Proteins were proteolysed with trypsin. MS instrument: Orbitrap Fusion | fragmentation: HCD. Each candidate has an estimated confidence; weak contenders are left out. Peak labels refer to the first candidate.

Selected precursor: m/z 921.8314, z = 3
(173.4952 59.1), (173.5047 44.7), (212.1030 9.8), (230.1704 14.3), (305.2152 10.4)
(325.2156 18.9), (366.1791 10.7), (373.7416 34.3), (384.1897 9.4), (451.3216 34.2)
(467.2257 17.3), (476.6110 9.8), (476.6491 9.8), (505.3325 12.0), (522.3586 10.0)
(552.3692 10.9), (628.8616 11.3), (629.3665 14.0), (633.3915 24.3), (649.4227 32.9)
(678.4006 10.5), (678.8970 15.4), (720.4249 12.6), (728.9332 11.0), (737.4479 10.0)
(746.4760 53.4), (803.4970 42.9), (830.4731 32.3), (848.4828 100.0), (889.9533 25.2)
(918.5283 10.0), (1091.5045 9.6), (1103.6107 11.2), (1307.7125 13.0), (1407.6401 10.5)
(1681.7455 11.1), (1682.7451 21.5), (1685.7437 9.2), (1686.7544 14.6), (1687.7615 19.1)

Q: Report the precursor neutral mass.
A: 2762.472 Da = 3 × (m/z − 1.00728).

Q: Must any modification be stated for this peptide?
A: Reportable modification: yes; a TMTpro tag on the N-terminus and a TMTpro tag on K21.

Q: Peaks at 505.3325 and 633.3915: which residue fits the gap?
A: The peaks are 128.0590 apart, matching glutamine (Q) with residue mass 128.0586.

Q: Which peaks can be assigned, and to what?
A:
m/z 305.22: whole tag
m/z 325.22: y3^2+
m/z 373.74: y4^2+
m/z 384.19: QPGT internal
m/z 451.32: y1
m/z 505.33: b2
m/z 552.37: y2
m/z 633.39: b3
m/z 649.42: y3
m/z 720.42: b4
m/z 746.48: y4
m/z 803.50: y5
m/z 830.47: b5-H2O
m/z 848.48: b5
m/z 918.53: y6
m/z 1103.61: b8

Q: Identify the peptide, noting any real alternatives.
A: [+304.2071]-SLQSQPGTQTLAEAEDGPPTK[+304.2071]
How sure: 99%
Competing matches: nothing close

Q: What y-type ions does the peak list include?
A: y1, y2, y3, y4, y5 and y6.